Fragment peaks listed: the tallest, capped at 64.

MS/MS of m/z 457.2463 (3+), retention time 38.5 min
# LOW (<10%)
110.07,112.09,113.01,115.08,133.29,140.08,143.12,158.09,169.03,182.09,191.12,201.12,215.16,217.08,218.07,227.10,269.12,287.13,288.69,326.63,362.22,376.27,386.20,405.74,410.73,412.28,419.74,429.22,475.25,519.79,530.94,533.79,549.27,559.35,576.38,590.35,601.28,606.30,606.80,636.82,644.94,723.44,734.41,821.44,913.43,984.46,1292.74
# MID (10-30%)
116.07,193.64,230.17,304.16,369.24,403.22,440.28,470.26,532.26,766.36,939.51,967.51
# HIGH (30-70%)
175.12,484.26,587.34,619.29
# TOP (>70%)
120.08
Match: (tmt)-RAFFSEVER
P(correct): 0.99
Also possible: none in contention
PTMs: a TMT 6/10/11-plex tag on the N-terminus; Explained intensity: 70%; Backbone bonds with an ion: 8 of 8; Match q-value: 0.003; Neutral mass: 1368.717 Da; Residues the ladder does not order: none
Marked peaks:
| m/z | ion |
|---|---|
| 120.08 | immonium F |
| 619.29 | y5 |
| 484.26 | b6(2+) |
| 175.12 | y1 |
| 587.34 | b3-17 |
| 440.28 | b2-17 |
| 403.22 | y3 |
| 532.26 | y4 |
| 967.51 | b6 |
| 766.36 | y6 |
| 193.64 | b1(2+) |
| 230.17 | whole tag |
| 939.51 | a6 |
| 304.16 | y2 |
| 287.13 | y2-17 |
| 158.09 | y1-17 |
| 419.74 | b5(2+) |
| 734.41 | b4-17 |
| 533.79 | b7(2+) |
| 410.73 | b5-18(2+) |
| 984.46 | y8 |
| 821.44 | b5-17 |
| 217.08 | int SE |
| 112.09 | immonium R-17 |
| 913.43 | y7 |
| 576.38 | a3 |
| 475.25 | b6-18(2+) |
| 386.20 | y3-17 |
| 601.28 | y5-18 |

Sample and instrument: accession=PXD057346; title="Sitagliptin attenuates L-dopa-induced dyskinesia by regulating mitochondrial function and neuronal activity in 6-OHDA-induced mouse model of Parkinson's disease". The biological material was derived from Mus musculus. Proteins were proteolysed with trypsin. Acquired on Orbitrap Exploris 240 with HCD.